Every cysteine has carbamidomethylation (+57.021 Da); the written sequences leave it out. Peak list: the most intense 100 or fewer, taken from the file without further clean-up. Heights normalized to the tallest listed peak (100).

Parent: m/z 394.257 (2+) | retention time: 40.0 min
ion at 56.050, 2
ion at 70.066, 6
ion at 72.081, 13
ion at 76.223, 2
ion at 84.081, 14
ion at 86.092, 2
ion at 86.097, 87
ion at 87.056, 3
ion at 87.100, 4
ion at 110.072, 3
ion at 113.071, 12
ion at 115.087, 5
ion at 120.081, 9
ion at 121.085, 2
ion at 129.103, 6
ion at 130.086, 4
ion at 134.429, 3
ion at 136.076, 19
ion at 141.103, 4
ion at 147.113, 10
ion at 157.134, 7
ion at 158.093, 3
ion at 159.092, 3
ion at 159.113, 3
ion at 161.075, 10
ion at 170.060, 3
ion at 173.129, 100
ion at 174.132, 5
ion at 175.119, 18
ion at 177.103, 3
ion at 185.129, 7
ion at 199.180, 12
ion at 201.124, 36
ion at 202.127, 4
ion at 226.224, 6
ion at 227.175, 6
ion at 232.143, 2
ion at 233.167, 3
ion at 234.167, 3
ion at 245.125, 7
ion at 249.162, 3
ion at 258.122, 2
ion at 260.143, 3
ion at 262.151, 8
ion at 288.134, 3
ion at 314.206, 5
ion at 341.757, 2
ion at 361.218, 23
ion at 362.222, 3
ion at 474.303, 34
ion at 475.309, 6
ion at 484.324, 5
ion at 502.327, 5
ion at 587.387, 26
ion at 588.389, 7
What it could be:
- SLLLVSR (prob. 99%)
Formula: C35H66N10O10; Monoisotopic mass: 786.4963 Da; Matched intensity: 69%; Neutral mass: 786.499 Da; Order not fixed by the main ion series: S1-L2
Peaks accounted for:
a2 173.129
Imm-L/I 86.097
b2 201.124
y4 474.303
y5 587.387
y3 361.218
y1 175.119
Imm-V 72.081
LL-CO internal 199.180
y2 262.151
y2-NH3 245.125
y5 M+1 588.389
y4 M+1 475.309
LL internal 227.175
a2 M+1 174.132
b3 314.206
Imm-L/I M+1 87.100
b2 M+1 202.127
y3 M+1 362.222
y1-NH3 158.093

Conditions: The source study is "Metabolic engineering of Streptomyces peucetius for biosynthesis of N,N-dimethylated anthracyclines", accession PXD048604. In terms of species, the sample is from Streptomyces peucetius subsp. caesius. The digest was prepared with trypsin. Setup: Q Exactive HF, HCD.